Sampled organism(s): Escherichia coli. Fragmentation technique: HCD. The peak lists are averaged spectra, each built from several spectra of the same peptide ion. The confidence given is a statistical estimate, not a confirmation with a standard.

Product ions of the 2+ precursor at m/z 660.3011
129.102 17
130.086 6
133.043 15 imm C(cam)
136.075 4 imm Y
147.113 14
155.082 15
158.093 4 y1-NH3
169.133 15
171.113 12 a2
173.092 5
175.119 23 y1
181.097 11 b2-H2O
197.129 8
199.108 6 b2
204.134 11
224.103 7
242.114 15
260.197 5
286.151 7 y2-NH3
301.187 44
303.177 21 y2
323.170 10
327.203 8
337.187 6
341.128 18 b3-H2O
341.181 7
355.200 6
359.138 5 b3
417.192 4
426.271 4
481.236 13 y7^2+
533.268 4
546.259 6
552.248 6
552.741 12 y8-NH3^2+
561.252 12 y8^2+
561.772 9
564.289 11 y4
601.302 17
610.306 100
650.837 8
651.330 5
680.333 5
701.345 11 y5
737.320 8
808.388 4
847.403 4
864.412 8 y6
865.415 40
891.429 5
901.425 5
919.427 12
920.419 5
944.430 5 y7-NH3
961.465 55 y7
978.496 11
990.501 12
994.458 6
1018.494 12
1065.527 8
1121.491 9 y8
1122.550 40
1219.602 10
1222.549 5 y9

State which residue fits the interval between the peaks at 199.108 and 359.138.
Measured gap 160.030 versus residue mass 160.031: a match to cysteine (C) with carbamidomethylation.

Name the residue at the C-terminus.
That is arginine (R).

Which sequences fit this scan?
PTC(+57.02)PYHNFQR, 99%

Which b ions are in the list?
b2 and b3.

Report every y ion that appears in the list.
y1, y2, y4, y5, y6, y7, y8 and y9.